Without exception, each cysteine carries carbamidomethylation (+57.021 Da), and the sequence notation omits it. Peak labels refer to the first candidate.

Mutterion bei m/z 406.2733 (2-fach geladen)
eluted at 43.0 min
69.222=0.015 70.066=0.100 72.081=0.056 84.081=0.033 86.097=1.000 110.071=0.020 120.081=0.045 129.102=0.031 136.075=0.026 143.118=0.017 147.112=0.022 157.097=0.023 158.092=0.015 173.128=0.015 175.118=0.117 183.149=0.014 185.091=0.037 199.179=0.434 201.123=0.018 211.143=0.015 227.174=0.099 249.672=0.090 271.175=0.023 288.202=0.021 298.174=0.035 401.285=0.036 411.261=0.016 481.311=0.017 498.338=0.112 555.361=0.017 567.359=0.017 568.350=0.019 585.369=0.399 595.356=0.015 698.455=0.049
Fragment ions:
70.066 Imm-P
86.097 Imm-L/I
157.097 SP-CO internal
158.092 y1-NH3
173.128 IS-CO internal
175.118 y1
183.149 PL-CO internal
185.091 SP internal
199.179 a2
201.123 IS internal
211.143 PL internal
227.174 b2
249.672 y4++
271.175 y2-NH3
288.202 y2
298.174 ISP internal
401.285 y3
411.261 b4
481.311 y4-NH3
498.338 y4
567.359 y5-H2O
585.369 y5
698.455 y6
Putative peptide: LISPLLR
Probability: 99%
Next best: none
Chemical formula: C38H70N10O9
Intensity explained: 90%
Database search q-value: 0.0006
Protein match: CRAL-TRIO domain-containing protein (PHATRDRAFT_44766, B7FVK1)
Residues: 343-349
Taxon: Phaeodactylum tricornutum

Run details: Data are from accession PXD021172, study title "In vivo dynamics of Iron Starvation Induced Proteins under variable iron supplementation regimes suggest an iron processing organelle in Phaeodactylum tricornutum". The material is from Phaeodactylum tricornutum. Recorded for this sample: material: cells. Enzyme: trypsin. MS/MS acquired on Q Exactive Plus.